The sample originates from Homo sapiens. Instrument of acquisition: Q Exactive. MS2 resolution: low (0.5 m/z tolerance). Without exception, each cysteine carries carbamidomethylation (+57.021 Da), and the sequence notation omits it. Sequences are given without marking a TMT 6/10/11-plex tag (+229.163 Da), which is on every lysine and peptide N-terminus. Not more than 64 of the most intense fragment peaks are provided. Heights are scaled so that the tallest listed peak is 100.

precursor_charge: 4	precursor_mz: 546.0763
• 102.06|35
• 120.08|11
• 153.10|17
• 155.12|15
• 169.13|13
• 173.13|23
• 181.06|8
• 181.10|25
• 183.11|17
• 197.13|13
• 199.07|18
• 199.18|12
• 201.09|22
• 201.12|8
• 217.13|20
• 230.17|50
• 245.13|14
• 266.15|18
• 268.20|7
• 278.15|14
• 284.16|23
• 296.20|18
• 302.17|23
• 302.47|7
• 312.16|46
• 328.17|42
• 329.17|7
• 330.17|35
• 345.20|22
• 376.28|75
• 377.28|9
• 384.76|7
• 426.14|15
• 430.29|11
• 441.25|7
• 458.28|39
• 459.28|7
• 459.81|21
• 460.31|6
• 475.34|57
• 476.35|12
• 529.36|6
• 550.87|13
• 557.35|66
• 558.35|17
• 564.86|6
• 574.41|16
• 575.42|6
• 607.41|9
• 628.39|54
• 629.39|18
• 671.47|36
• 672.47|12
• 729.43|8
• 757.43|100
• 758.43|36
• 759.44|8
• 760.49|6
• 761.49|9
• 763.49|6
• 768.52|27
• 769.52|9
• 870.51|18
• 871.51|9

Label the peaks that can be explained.
y1 +K	376.28
y2 +T[Phospho]	557.35
y3 +A	628.39
y4 +E	757.43
y5 +I	870.51
b1 +D	345.20
b2 +L	458.28
b3 +A	529.36
b9-H2O^2+	768.52
a2	430.29
y1 isotope	377.28
y2 isotope	558.35
y3 isotope	629.39
y4 isotope	758.43
y5 isotope	871.51

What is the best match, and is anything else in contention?
DLARKLRIEAT[Phospho]K
Est. probability: 90%